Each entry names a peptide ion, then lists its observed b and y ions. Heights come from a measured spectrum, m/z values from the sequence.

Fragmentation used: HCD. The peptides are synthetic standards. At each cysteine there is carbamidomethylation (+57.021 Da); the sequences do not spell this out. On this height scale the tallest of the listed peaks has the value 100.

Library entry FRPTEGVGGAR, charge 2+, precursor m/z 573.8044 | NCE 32
<pre>
[175.119]=17 y(1)+
[303.178]=3 y(3)+
[304.177]=39 b(2)+
[360.199]=3 y(4)+
[422.220]=26 y(9)++
[422.719]=9 b(8)++
[451.230]=2 b(9)++
[459.267]=1 y(5)+
[500.270]=7 y(10)++
[516.289]=16 y(6)+
[631.320]=8 b(5)+
[645.331]=6 y(7)+
[688.341]=3 b(6)+
[746.379]=5 y(8)+
[787.410]=7 b(7)+
[843.432]=100 y(9)+
[844.431]=33 b(8)+
[901.453]=10 b(9)+
[972.490]=8 b(10)+
</pre>

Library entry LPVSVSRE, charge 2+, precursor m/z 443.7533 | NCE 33
<pre>
[211.144]=11 b(2)+
[310.213]=1 b(3)+
[387.211]=35 y(7)++
[391.194]=6 y(3)+
[490.262]=9 y(4)+
[577.294]=100 y(5)+
[676.362]=56 y(6)+
[773.415]=21 y(7)+
</pre>

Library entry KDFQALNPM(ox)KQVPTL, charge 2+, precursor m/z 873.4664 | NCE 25
<pre>
[330.202]=100 y(3)+
[429.271]=10 y(4)+
[659.335]=14 b(11)++
[703.377]=14 b(6)+
[708.869]=67 b(12)++
[757.395]=10 b(13)++
[807.919]=10 b(14)++
[817.420]=19 b(7)+
[929.512]=14 y(8)+
[1043.555]=5 y(9)+
[1416.730]=29 b(12)+
</pre>

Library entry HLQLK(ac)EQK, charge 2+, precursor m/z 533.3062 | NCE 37
<pre>
[147.113]=27 y(1)+
[251.150]=100 b(2)+
[275.171]=16 y(2)+
[331.703]=5 b(5)++
[379.209]=26 b(3)+
[396.224]=2 b(6)++
[404.214]=16 y(3)+
[492.293]=26 b(4)+
[574.320]=25 y(4)+
[662.398]=27 b(5)+
[687.404]=22 y(5)+
[791.441]=30 b(6)+
[815.462]=36 y(6)+
[919.500]=3 b(7)+
[928.546]=41 y(7)+
</pre>

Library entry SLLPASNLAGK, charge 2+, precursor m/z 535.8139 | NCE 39
<pre>
[147.113]=5 y(1)+
[201.123]=100 b(2)+
[204.134]=14 y(2)+
[275.171]=16 y(3)+
[314.207]=4 b(3)+
[379.214]=50 y(8)++
[388.255]=11 y(4)+
[502.298]=6 y(5)+
[589.330]=25 y(6)+
[660.367]=26 y(7)+
[757.420]=53 y(8)+
[870.504]=4 y(9)+
</pre>

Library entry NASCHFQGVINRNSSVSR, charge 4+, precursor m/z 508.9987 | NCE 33
<pre>
[175.119]=17 y(1)+
[186.087]=23 b(2)+
[262.151]=2 y(2)+
[361.219]=3 y(3)+
[403.217]=4 y(7)++
[460.239]=36 y(8)++
[516.781]=86 y(9)++
[534.282]=53 y(14)+++
[535.283]=13 y(5)+
[566.315]=13 y(10)++
[587.625]=31 y(15)+++
[594.826]=100 y(11)++
[616.636]=43 y(16)+++
[640.315]=25 y(17)+++
[649.326]=8 y(6)+
[658.855]=69 y(12)++
[732.389]=91 y(13)++
[800.919]=38 y(14)++
</pre>

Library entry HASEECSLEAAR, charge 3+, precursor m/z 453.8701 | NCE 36
<pre>
[159.100]=1 y(3)++
[175.119]=39 y(1)+
[209.103]=57 b(2)+
[246.156]=12 y(2)+
[277.614]=3 b(5)++
[296.135]=13 b(3)+
[317.193]=52 y(3)+
[425.178]=50 b(4)+
[446.236]=100 y(4)+
[554.221]=33 b(5)+
[559.320]=38 y(5)+
[646.352]=39 y(6)+
[714.251]=7 b(6)+
[801.283]=7 b(7)+
[806.383]=5 y(7)+
</pre>

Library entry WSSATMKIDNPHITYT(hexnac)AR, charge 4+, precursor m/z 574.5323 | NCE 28
<pre>
[175.119]=6 y(1)+
[246.156]=1 y(2)+
[274.119]=11 b(2)+
[528.261]=2 b(14)+++
[532.772]=6 y(7)++
[544.618]=4 y(12)+++
[550.283]=2 y(3)+
[581.299]=13 y(8)++
[588.298]=2 y(13)+++
[621.980]=5 y(14)+++
[638.320]=5 y(9)++
[645.660]=12 y(15)+++
[674.670]=35 y(16)+++
[684.822]=4 b(12)++
[695.833]=9 y(10)++
[703.681]=100 y(17)+++
[713.346]=17 y(4)+
[741.364]=2 b(13)++
[752.376]=23 y(11)++
[814.394]=53 y(5)+
[816.423]=16 y(12)++
[881.943]=6 y(13)++
[905.455]=2 b(8)+
[927.478]=28 y(6)+
[1064.537]=4 y(7)+
</pre>

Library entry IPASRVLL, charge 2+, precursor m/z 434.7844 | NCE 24
<pre>
[211.144]=3 b(2)+
[312.695]=4 b(6)++
[369.237]=5 b(7)++
[378.242]=100 y(7)++
[587.388]=2 y(5)+
[658.425]=8 y(6)+
[755.477]=10 y(7)+
</pre>

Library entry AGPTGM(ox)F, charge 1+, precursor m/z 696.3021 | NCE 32
<pre>
[226.119]=10 b(3)+
[313.122]=28 y(2)+
[370.143]=27 y(3)+
[384.188]=15 b(5)+
[471.191]=11 y(4)+
[531.223]=12 b(6)+
[568.244]=100 y(5)+
[625.265]=16 y(6)+
</pre>

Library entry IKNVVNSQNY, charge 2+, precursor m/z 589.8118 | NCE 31
<pre>
[182.081]=100 y(1)+
[242.186]=53 b(2)+
[296.124]=85 y(2)+
[334.708]=5 b(6)++
[356.229]=34 b(3)+
[378.224]=13 b(7)++
[424.183]=13 y(3)+
[442.253]=3 b(8)++
[455.298]=65 b(4)+
[499.275]=5 b(9)++
[511.215]=10 y(4)+
[554.366]=78 b(5)+
[625.258]=9 y(5)+
[668.409]=33 b(6)+
[724.326]=6 y(6)+
[755.441]=13 b(7)+
[883.500]=25 b(8)+
[997.543]=17 b(9)+
[1065.532]=5 y(9)+
</pre>

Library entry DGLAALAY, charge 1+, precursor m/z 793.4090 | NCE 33
<pre>
[182.081]=7 y(1)+
[253.118]=13 y(2)+
[286.140]=24 b(3)+
[357.177]=46 b(4)+
[428.214]=100 b(5)+
[541.298]=21 b(6)+
[612.335]=7 b(7)+
</pre>

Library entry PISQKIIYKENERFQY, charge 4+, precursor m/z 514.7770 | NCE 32
<pre>
[182.081]=100 y(1)+
[211.144]=18 b(2)+
[277.668]=2 b(5)++
[298.176]=12 b(3)+
[310.140]=4 y(2)+
[334.211]=4 b(6)++
[426.235]=17 b(4)+
[533.967]=7 b(13)+++
[544.291]=5 y(12)+++
[554.330]=26 b(5)+
[557.270]=25 y(8)++
[582.989]=4 b(14)+++
[586.977]=5 y(13)+++
[613.309]=14 y(4)+
[625.676]=23 b(15)+++
[638.801]=46 y(9)++
[667.414]=15 b(6)+
[695.344]=49 y(10)++
[742.352]=5 y(5)+
[751.886]=22 y(11)++
[815.933]=27 y(12)++
[856.395]=12 y(6)+
[879.962]=10 y(13)++
[985.437]=20 y(7)+
[1113.532]=8 y(8)+
[1276.596]=5 y(9)+
[1389.680]=2 y(10)+
</pre>